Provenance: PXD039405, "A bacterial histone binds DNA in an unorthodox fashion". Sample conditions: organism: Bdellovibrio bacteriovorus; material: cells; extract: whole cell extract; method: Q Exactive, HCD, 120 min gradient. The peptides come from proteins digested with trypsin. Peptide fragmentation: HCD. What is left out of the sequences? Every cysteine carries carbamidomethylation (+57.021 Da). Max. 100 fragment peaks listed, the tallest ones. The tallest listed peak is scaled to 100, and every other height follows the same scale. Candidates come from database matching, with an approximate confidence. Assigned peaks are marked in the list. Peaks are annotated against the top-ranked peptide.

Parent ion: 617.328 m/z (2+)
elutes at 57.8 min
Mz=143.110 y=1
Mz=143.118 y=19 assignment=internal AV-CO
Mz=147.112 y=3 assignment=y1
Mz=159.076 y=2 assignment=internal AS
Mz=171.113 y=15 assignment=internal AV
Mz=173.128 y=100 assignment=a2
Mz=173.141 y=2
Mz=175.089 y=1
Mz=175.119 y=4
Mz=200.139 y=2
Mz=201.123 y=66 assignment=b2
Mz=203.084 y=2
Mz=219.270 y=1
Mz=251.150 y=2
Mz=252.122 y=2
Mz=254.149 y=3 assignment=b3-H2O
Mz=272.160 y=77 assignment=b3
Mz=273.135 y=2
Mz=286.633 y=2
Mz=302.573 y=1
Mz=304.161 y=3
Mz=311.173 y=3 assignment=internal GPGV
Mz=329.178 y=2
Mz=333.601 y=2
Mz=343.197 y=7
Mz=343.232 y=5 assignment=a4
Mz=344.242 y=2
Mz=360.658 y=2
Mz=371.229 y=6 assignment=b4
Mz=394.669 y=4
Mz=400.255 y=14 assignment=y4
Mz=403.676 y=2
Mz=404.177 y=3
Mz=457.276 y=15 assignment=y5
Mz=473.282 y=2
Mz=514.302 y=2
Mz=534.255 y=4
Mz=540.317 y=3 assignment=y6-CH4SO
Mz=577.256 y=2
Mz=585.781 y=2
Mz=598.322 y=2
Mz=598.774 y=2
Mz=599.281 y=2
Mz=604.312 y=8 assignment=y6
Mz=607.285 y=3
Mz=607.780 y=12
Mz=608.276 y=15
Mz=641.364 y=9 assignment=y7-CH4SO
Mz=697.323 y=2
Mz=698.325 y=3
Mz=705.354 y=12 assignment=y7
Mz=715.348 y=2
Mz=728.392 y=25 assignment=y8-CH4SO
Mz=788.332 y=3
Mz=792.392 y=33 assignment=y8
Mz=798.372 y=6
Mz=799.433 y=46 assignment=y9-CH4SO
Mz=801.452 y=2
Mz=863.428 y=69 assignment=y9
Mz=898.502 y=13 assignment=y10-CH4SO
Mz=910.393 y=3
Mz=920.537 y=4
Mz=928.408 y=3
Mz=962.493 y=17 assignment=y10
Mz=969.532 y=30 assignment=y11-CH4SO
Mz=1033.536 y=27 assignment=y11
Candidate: SIAVASTM[Oxidation]GPGVK [confident]
PTMs: oxidation on M8 | Formula: C52H92N14O18S | Theoretical neutral mass: 1232.6435 Da | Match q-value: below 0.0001 | Organism: Bdellovibrio bacteriovorus | Neutral mass: 1232.641 Da